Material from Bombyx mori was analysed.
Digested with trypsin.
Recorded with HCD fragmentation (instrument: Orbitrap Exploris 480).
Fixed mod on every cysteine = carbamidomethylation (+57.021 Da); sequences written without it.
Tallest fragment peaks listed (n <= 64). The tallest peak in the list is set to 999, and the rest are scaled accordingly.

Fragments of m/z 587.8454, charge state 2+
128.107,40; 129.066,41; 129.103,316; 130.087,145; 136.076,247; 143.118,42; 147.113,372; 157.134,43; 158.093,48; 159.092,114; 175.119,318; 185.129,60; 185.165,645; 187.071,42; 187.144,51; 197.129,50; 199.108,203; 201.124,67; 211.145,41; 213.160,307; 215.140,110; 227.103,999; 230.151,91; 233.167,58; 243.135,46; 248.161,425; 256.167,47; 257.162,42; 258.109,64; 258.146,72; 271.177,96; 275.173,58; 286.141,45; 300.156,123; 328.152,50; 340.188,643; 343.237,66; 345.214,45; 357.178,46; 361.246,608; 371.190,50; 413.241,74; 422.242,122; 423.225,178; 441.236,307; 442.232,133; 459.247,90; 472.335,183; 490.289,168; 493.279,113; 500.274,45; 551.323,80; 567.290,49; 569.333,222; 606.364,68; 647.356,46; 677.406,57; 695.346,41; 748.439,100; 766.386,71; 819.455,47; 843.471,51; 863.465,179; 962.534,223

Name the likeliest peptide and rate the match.
LVVDAALAFQK
Confidence: 99%

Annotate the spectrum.
147.113 y(1); 275.173 y(2); 422.242 y(3); 493.279 y(4); 606.364 y(5); 677.406 y(6); 748.439 y(7); 863.465 y(8); 962.534 y(9); 213.160 b(2); 569.333 b(6); 129.103 y(1)-H2O; 130.087 y(1)-NH3; 257.162 y(2)-H2O; 258.146 y(2)-NH3; 551.323 b(6)-H2O; 185.165 a(2); 256.167 internal-AAL; 258.109 internal-DAA; 286.141 internal-VDA; 357.178 internal-VDAA

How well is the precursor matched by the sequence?
Computed m/z 587.8452, giving +0.4 ppm error.

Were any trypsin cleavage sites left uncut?
None were missed.